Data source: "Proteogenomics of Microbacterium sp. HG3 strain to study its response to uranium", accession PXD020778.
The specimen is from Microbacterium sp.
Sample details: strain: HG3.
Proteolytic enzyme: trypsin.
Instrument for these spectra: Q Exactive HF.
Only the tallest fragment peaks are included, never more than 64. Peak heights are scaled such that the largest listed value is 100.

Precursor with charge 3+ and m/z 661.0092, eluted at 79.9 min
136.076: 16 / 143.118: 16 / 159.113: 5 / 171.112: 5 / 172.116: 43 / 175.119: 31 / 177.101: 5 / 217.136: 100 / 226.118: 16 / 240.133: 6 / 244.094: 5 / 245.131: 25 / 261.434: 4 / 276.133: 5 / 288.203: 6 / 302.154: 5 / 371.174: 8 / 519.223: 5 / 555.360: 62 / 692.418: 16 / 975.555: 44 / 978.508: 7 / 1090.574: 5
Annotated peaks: 175.119 y1; 288.203 y2; 555.360 y5; 692.418 y6; 975.555 y8; 1090.574 y9; 245.131 b2; 302.154 b3; 371.174 b4-H2O; 217.136 a2; 143.118 int LG-CO; 171.112 int LG; 244.094 int QD; 276.133 int FQ
Best hit: MLGSVAGFQDPWHPAVLR
ID confidence: highly likely, 90%
Other candidates: nothing close
PTMs: none; Theoretical neutral mass: 1980.0040 Da; Cleavages seen: 8 of 17; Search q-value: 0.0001; Stretches of unproven order: M1-L2, S4-Q9, P11-W12, P14-V16